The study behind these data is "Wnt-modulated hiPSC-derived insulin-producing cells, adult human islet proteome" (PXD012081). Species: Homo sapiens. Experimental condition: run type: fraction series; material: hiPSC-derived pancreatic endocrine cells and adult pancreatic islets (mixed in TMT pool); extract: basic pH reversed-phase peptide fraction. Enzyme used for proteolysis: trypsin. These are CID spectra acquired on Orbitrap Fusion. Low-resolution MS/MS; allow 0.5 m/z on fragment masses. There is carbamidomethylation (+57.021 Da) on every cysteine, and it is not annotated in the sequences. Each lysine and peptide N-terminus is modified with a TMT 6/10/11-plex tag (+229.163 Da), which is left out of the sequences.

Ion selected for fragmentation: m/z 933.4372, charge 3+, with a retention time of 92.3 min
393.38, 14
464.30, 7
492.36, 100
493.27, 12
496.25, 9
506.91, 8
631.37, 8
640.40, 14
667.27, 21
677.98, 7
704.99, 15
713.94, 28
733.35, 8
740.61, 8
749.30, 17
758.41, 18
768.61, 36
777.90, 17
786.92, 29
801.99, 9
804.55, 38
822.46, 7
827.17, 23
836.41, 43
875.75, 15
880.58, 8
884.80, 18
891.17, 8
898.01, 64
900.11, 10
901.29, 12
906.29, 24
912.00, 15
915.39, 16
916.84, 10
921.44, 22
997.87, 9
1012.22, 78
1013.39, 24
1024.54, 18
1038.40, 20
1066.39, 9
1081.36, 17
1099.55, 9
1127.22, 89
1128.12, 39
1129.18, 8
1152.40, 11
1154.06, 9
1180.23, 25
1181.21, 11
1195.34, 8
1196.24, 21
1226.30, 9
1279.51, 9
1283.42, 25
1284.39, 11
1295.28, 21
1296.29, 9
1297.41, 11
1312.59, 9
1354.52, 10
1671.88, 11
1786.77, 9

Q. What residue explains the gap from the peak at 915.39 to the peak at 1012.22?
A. Gap: 96.83 | Match: proline (P) | Residue mass: 97.05

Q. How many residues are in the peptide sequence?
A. Number of residues: 25.

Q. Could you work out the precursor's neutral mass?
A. 2797.290 Da, i.e. (m/z − 1.00728) × 3.

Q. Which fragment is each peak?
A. 464.30 = a2, 492.36 = b2, 493.27 = b2 iso1, 496.25 = y4, 506.91 = y9^2+, 667.27 = y6, 677.98 = y13^2+, 713.94 = b12-H2O^2+, 733.35 = b5, 749.30 = b13-H2O^2+, 758.41 = b13^2+, 768.61 = y7 or b21^3+, 777.90 = b14-H2O^2+, 786.92 = b14^2+, 801.99 = y15^2+, 804.55 = b6, 836.41 = b15^2+, 880.58 = y17^2+, 884.80 = b16-H2O^2+, 891.17 = b7, 915.39 = y8, 997.87 = y19^2+, 1012.22 = y9, 1013.39 = y9 iso1, 1024.54 = y20-H2O^2+, 1038.40 = b8, 1066.39 = b19^2+, 1127.22 = y10, 1128.12 = y10 iso1, 1152.40 = b21^2+, 1154.06 = y23^2+, 1226.30 = y11, 1279.51 = b11-H2O, 1283.42 = y12, 1284.39 = y12 iso1, 1297.41 = b11, 1312.59 = b24^2+, 1354.52 = y13, 1671.88 = b15, 1786.77 = b16

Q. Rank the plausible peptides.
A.
  YVPGSASM(ox)GTTM(ox)AGVDPFTGNSAYR [99%]

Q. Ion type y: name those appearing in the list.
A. y4, y6, y8, y9, y10, y11, y12, y13, y15, y17, y19 and y23.

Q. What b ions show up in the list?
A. b2, b5, b6, b7, b8, b11, b13, b14, b15, b16, b19, b21 and b24.